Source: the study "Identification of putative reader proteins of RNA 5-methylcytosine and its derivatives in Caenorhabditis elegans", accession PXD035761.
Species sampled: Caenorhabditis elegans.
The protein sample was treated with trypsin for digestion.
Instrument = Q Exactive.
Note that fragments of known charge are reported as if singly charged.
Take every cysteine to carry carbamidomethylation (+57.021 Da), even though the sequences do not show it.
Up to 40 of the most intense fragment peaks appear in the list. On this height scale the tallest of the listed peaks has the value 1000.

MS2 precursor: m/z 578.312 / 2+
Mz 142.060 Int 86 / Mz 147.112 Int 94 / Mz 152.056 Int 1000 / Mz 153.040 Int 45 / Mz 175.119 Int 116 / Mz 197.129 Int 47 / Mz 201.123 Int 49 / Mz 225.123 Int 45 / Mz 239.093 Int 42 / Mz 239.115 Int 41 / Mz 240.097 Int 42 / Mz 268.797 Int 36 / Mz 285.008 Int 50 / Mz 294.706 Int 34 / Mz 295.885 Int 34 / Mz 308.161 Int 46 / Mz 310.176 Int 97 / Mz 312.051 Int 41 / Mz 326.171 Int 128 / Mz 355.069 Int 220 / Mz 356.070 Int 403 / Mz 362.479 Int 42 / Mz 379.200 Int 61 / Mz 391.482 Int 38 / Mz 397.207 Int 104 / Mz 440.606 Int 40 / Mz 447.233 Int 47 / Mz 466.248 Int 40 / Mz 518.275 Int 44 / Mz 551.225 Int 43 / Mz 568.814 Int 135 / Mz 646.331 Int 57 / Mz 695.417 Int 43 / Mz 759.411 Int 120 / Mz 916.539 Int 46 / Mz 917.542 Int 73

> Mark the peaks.
147.112 = y1 +K; 310.176 = y2 +Y; 447.233 = y3 +H; 518.275 = y4 +A; 646.331 = y5 +Q; 759.411 = y6 +L; 466.248 = y8++ +TA; 225.123 = b2 +[-17.0265]-QL; 326.171 = b3 +T; 397.207 = b4 +A; 308.161 = b3-H2O; 379.200 = b4-H2O; 197.129 = a2

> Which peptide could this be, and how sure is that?
[-17.0265]-QLTALQAHYK 0.99

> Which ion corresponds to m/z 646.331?
m/z 646.331 corresponds to y5, i.e. the last 5 residues (QAHYK), charge 1+.

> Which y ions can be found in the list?
y1, y2, y3, y4, y5, y6 and y8.